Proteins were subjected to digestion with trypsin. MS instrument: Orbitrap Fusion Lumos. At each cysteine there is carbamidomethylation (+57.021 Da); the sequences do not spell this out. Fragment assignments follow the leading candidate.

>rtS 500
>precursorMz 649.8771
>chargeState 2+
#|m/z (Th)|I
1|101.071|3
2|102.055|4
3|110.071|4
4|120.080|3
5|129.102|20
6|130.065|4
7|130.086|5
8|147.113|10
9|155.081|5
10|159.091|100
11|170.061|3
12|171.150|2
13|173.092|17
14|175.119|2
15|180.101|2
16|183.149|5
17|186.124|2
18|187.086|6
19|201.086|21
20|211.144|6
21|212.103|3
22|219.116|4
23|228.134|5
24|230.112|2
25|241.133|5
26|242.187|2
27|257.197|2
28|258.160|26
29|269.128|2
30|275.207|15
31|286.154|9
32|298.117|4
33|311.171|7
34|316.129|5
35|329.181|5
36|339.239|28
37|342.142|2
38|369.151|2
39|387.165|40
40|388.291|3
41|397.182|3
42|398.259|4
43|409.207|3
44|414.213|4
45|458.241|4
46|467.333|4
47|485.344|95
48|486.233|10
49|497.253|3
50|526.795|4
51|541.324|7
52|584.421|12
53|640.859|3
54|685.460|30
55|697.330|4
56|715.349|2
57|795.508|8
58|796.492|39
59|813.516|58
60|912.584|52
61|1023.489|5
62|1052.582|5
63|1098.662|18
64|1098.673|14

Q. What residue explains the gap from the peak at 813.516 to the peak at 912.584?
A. The spacing comes out at 99.068. That corresponds to valine (V), residue mass 99.068.

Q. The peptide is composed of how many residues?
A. Number of residues: 11.

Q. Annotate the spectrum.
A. immonium W at 159.091, y4 at 485.344, y7 at 813.516, y8 at 912.584, b3 at 387.165, y7-NH3 at 796.492, y6 at 685.460, int PLK at 339.239, int WV-CO at 258.160, b2 at 201.086, y1-H2O at 129.102, y9 at 1098.662, a2 at 173.092, y2 at 275.207, b4 at 486.233, y1 at 147.113, int WV at 286.154, y7-H2O at 795.508, y9-NH3++ at 541.324, int VQT-H2O at 311.171, int PL at 211.144, y1-NH3 at 130.086, int VQT at 329.181, int VQ at 228.134, int EW at 316.129, int PL-CO at 183.149, int EW-H2O at 298.117, immonium E at 102.055, a4 at 458.241, int WVQ at 414.213, b6-H2O at 697.330, y7-H2O++ at 398.259, y4-H2O at 467.333, int QT-H2O at 212.103, y3 at 388.291, immonium Q at 101.071, y2-H2O at 257.197, int LK at 242.187, int QT at 230.112, b3-H2O at 369.151

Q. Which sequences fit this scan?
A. AEWVQTVPLKK
Confidence: almost certain

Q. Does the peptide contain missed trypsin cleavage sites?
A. 1 (after K10).

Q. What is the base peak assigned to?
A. The signal at m/z 159.091 is annotated immonium W: the immonium ion of tryptophan.

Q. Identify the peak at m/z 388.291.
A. m/z 388.291 represents y3, namely the last 3 residues (LKK), charge 1+.